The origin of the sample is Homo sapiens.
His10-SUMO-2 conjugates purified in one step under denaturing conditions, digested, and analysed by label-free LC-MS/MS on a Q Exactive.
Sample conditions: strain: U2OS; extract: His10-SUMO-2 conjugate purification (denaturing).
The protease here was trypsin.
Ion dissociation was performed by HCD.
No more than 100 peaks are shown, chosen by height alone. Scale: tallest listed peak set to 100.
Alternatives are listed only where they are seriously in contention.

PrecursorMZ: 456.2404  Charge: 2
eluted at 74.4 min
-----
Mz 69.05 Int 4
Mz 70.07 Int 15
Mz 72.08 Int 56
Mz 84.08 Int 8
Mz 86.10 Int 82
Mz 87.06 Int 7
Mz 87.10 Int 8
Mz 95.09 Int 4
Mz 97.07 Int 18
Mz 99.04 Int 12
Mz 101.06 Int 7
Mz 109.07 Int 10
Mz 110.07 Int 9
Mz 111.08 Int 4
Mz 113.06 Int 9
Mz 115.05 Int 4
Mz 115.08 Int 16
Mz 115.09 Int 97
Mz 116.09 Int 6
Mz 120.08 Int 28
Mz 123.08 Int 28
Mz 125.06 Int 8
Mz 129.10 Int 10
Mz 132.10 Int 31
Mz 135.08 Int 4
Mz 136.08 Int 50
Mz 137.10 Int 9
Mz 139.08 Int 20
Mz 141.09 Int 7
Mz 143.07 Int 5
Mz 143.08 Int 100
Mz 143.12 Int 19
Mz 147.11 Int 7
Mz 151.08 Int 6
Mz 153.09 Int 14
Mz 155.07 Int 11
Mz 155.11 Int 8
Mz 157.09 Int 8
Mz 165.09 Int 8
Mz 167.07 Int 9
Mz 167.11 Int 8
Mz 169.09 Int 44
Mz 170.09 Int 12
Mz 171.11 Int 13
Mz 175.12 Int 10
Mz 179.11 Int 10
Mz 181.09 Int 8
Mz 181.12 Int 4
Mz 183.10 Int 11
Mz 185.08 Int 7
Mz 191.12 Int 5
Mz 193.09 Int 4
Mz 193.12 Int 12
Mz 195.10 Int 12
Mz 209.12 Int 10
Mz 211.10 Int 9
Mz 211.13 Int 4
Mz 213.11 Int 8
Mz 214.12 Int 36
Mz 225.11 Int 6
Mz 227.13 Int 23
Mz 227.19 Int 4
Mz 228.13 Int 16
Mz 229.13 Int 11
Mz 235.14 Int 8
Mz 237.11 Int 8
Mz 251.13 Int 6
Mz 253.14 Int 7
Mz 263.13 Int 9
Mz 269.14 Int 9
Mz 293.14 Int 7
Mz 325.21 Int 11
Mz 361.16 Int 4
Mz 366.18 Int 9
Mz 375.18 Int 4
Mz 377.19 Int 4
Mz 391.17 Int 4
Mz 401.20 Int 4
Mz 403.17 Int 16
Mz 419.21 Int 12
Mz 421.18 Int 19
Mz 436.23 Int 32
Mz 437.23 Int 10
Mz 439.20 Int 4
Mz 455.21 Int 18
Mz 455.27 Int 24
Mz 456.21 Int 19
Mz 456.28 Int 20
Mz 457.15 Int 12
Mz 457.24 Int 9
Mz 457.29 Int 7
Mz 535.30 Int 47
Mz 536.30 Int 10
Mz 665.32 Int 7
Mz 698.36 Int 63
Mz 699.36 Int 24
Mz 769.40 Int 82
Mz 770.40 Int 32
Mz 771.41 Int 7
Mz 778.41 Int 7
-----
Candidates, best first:
  [Carbamyl]-VAYVNFR (prob. 0.99)
Mods: carbamylation on the N-terminus
Precursor error: +0.2 ppm
Explained intensity: 44%
Backbone bonds with an ion: 5 of 6
From protein: Putative RNA-binding protein 15B (RBM15B, Q8NDT2)
Position in protein: 182-188
Species: Homo sapiens
Residues whose order the peaks leave open: N5-F6
Peak annotations:
72.08 → imm(V)
87.06 → imm(N)
115.09 → a1
116.09 → a1 isotope
120.08 → imm(F)
136.08 → imm(Y)
143.08 → b1
175.12 → y1
214.12 → b2
377.19 → b3
419.21 → y3-NH3
436.23 → y3
437.23 → y3 isotope
535.30 → y4
536.30 → y4 isotope
698.36 → y5
699.36 → y5 isotope
769.40 → y6
770.40 → y6 isotope
771.41 → y6 2nd isotope